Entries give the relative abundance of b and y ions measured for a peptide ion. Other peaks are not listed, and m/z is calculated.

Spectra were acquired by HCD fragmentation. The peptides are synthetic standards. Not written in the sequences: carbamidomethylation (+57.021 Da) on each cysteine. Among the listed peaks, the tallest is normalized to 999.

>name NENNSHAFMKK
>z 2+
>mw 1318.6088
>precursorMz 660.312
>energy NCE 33
Ion m/z, INTENSITY, annotation
147.1128, 999, y1
244.0928, 659, b2
275.2078, 609, y2
358.1357, 160, b3
384.1570, 30, b7++
406.2483, 290, y3
424.7260, 40, y7++
472.1786, 90, b4
481.7475, 140, y8++
538.7689, 460, y9++
553.3167, 450, y4
559.2107, 50, b5
603.2902, 320, y10++
624.3538, 500, y5
696.2696, 150, b6
761.4127, 400, y6
767.3067, 370, b7
848.4447, 440, y7
914.3751, 450, b8
962.4877, 430, y8
1045.4156, 340, b9
1076.5305, 549, y9
1173.5106, 40, b10
END

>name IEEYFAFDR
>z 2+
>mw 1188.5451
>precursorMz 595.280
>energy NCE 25
Ion m/z, INTENSITY, annotation
175.1190, 50, y1
243.1339, 619, b2
290.1459, 50, y2
328.1635, 20, y5++
372.1765, 230, b3
409.6952, 20, y6++
437.2143, 130, y3
474.2165, 20, y7++
508.2514, 290, y4
535.2399, 50, b4
538.7378, 10, y8++
655.3198, 420, y5
682.3083, 20, b5
753.3454, 10, b6
818.3832, 400, y6
947.4258, 999, y7
1076.4684, 310, y8
END

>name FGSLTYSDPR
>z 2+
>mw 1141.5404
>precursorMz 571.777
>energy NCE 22
Ion m/z, INTENSITY, annotation
205.0972, 70, b2
272.1717, 999, y2
292.1292, 110, b3
387.1987, 100, y3
405.2133, 50, b4
469.7325, 20, y8++
474.2307, 90, y4
506.2609, 60, b5
637.2940, 220, y5
669.3243, 30, b6
738.3417, 330, y6
851.4258, 60, y7
871.3832, 300, b8
938.4578, 60, y8
995.4792, 40, y9
END

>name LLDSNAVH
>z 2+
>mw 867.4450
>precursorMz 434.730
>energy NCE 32
Ion m/z, INTENSITY, annotation
156.0768, 999, y1
227.1754, 160, b2
255.1452, 290, y2
326.1823, 90, y3
342.2024, 30, b3
440.2252, 50, y4
527.2573, 220, y5
642.2842, 579, y6
755.3682, 210, y7
END